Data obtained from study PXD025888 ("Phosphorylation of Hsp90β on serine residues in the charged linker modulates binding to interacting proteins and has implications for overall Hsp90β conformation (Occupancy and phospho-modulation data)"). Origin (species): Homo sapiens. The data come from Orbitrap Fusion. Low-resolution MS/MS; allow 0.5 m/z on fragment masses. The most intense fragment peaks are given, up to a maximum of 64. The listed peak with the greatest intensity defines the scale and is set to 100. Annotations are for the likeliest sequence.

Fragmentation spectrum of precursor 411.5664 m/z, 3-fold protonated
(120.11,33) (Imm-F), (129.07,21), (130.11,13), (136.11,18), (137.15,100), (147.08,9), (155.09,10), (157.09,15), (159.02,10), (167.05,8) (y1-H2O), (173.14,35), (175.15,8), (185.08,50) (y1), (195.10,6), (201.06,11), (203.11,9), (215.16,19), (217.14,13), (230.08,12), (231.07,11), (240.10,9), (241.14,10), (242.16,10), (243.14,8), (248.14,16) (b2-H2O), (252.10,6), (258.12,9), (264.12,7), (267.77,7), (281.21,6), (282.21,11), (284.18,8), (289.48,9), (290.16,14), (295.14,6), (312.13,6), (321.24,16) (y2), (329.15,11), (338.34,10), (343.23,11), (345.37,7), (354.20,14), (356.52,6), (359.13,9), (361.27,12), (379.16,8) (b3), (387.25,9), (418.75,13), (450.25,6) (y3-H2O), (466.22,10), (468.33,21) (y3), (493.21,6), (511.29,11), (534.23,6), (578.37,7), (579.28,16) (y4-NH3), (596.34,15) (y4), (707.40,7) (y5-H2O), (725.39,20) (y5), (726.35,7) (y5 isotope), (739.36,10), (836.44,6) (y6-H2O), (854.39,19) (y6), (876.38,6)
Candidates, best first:
1) EK(+8)LEEQFK(+8)R(+10), near certain
Mods: a heavy SILAC label on K2, a heavy SILAC label on K8 and a heavy SILAC label on R9; Theoretical neutral mass: 1231.6771 Da; Error: +0.2 ppm; Bond coverage: 6 of 8; Protein match: Nonsense-mediated mRNA decay factor SMG7 (SMG7, Q92540); Taxon: Homo sapiens; Residues whose order the peaks leave open: E1-L3